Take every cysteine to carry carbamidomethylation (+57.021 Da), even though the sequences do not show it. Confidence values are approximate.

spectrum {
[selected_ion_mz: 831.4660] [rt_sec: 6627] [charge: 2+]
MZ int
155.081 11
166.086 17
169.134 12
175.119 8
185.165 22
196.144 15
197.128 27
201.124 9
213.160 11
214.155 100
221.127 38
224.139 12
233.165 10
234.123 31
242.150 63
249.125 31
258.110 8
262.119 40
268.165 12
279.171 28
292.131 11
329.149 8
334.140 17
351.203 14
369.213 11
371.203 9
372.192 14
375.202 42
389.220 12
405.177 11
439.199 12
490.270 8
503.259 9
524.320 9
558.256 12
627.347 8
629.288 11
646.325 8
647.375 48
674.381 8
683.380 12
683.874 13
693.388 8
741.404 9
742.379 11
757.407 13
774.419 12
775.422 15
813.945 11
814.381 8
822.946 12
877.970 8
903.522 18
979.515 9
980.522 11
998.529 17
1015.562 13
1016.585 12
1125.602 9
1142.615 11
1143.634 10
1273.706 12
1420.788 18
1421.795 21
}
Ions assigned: 155.081 (internal PG) | 214.155 (a2) | 221.127 (internal TF-28) | 224.139 (b2-18) | 242.150 (b2) | 249.125 (internal TF) | 258.110 (internal GEA) | 268.165 (internal PGI) | 279.171 (y2) | 334.140 (internal FGE) | 369.213 (internal PGIT) | 371.203 (b3-18) | 372.192 (b3-17) | 389.220 (b3) | 405.177 (internal FGEA) | 558.256 (b5-17) | 629.288 (b6-17) | 646.325 (b6) | 647.375 (y6) | 683.380 (b13-18^2) | 683.874 (b13-17^2) | 741.404 (b7-18) | 742.379 (b7-17) | 757.407 (b14-17^2) | 775.422 (y7) | 822.946 (precursor-17^2) | 903.522 (y8) | 998.529 (b9-17) | 1015.562 (b9) | 1273.706 (y12) | 1420.788 (y13) | 1421.795 (y13+i)
ID: QIFGEAIKQPGITFI, probability 0.99
Modifications: none
Molecular formula: C79H124N18O21
Monoisotopic mass: 1660.9188 Da
Error: -0.8 ppm
Matched intensity: 59%
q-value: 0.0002
Protein match: Cathepsin D (Ctsd, G3I4W7)
Location: 173-187
Species: Cricetulus griseus
Neutral mass: 1660.917 Da
Specificity: one end was not made by the enzyme

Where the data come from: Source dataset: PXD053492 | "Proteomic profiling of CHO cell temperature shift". organism=Cricetulus griseus. Experimental condition: strain: CHO-K1 (monoclonal antibody producing); material: cells; medium: SFM-II; treatment: 37 °C (no shift). The proteins had been digested by trypsin. Acquisition details: instrument Orbitrap Eclipse, fragmentation HCD.